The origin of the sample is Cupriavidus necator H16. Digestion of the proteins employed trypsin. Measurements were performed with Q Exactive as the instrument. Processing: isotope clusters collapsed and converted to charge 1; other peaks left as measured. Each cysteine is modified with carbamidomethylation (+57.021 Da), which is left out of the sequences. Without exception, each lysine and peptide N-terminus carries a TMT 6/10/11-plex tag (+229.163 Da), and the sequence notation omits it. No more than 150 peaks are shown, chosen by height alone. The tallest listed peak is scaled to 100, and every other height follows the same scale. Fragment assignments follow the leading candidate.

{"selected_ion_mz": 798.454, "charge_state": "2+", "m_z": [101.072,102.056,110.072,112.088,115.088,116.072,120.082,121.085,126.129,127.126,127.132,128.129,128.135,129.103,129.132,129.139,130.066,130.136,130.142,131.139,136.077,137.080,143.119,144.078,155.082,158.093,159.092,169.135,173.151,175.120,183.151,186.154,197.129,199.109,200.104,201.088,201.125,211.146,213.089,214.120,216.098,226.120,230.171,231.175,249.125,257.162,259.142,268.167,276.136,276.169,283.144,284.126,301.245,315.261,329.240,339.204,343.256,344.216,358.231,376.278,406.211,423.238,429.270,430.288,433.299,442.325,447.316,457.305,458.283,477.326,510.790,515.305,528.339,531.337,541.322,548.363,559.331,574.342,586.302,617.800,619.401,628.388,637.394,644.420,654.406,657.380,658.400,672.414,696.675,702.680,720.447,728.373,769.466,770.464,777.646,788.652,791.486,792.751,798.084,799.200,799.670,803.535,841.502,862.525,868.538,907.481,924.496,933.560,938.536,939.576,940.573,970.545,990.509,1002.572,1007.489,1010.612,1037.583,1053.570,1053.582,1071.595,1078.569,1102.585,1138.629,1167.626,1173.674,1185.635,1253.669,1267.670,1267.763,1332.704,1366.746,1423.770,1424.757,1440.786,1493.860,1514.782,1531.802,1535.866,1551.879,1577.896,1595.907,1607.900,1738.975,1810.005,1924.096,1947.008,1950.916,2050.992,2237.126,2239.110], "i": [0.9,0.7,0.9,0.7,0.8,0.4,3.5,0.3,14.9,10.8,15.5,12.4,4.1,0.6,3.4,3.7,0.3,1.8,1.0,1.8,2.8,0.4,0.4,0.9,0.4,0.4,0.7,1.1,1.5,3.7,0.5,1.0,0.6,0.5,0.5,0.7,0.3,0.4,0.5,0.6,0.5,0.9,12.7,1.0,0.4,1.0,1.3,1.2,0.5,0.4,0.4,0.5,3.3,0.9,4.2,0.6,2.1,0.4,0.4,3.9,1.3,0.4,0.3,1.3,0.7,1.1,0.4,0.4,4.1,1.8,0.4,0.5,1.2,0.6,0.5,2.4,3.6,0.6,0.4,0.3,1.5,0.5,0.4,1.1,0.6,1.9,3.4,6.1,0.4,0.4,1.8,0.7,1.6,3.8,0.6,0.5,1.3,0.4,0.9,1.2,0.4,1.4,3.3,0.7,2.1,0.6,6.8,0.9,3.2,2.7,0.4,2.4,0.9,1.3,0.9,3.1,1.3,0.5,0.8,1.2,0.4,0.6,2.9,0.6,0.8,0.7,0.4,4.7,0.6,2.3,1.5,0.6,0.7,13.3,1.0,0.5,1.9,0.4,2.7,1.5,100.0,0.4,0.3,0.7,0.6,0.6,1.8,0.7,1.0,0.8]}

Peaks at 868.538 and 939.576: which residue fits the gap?
Subtraction gives 71.038, which matches the residue mass of alanine (A) (71.037).

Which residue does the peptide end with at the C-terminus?
The residue is arginine (R).

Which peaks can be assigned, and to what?
y1 +R at 175.12; y2 +T at 276.17; y3 +F at 423.24; y4 +Y at 586.30; y6 +AA at 728.37; y8 +PV at 924.50; y9 +L at 1037.58; y10 +T at 1138.63; y11 +E at 1267.67; b1 +V at 329.24; b2 +E at 458.28; b3 +T at 559.33; b4 +L at 672.41; b5 +P at 769.47; b6 +V at 868.54; b7 +A at 939.58; b8 +A at 1010.61; b9 +Y at 1173.67; y1-NH3 at 158.09; y2-NH3 at 259.14; y3-NH3 at 406.21; b3-H2O at 541.32; b4-H2O at 654.41; a1 at 301.25; a2 at 430.29; a3 at 531.34; a4 at 644.42; precursor at 1595.91; int(PVA) at 268.17; int(PVAA) at 339.20; immonium E at 102.06; immonium R-NH3 at 112.09; immonium F at 120.08; immonium Y at 136.08; whole tag at 230.17; reporter at 126.13; reporter at 127.13; reporter at 127.13; reporter at 128.13; reporter at 128.14; reporter at 129.13; reporter at 129.14; reporter at 130.14; reporter at 130.14; reporter at 131.14; immonium F M+1 at 121.09; immonium Y M+1 at 137.08; whole tag M+1 at 231.18; b7 M+1 at 940.57

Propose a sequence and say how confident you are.
VETLPVAAYFTR, firm, 99%